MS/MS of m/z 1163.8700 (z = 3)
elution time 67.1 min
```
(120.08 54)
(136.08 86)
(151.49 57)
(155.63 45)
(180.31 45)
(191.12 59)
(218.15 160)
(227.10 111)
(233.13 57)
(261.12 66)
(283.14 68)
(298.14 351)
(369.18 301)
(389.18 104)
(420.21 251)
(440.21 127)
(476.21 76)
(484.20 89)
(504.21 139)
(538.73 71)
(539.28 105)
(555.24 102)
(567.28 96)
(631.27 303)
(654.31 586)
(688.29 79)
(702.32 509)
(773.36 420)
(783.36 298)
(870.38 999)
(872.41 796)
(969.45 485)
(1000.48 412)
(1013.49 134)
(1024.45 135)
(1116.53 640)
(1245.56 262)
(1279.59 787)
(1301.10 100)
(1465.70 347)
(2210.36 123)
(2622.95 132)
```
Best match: AFDPEAAAVQPYQDQ[Deamidated]TYQSVYFVSESFSDAK
Estimated probability: 30%
Alternatives: AFDPEAAAVQPYQ[Deamidated]DQTYQSVYFVSESFSDAK (30%); AFDPEAAAVQPYQDQTYQ[Deamidated]SVYFVSESFSDAK (25%); AFDPEAAAVQPYQDQTYQSVYFVSESFSDAK via the M+1 peak (15%)
Protein: Tyrosine 3-monooxygenase (TH, P07101); Residues: 442-472; Species: Homo sapiens; Observed mass: 3488.588 Da
Peak assignments for the leading candidate: immonium F = 120.08, immonium Y = 136.08, a2 = 191.12, y2 = 218.15, int(PE) = 227.10, int(PY) = 261.12, int(PEA) = 298.14, int(PEAA) = 369.18, int(QPY) = 389.18, y4 = 420.21, int(PYQD) = 504.21, int(PEAAAV) = 539.28, y5 = 567.28, b6 = 631.27, y6 = 654.31, b7 = 702.32, b8 = 773.36, y7 = 783.36, y8 = 870.38, b9 = 872.41, y9 = 969.45, b10 = 1000.48, y10 = 1116.53, y21 2+ = 1245.56, y11 = 1279.59, y22-NH3 2+ = 1301.10, y13 = 1465.70

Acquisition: The origin of the sample is Homo sapiens. Cleavage enzyme: trypsin. Frag. method: HCD.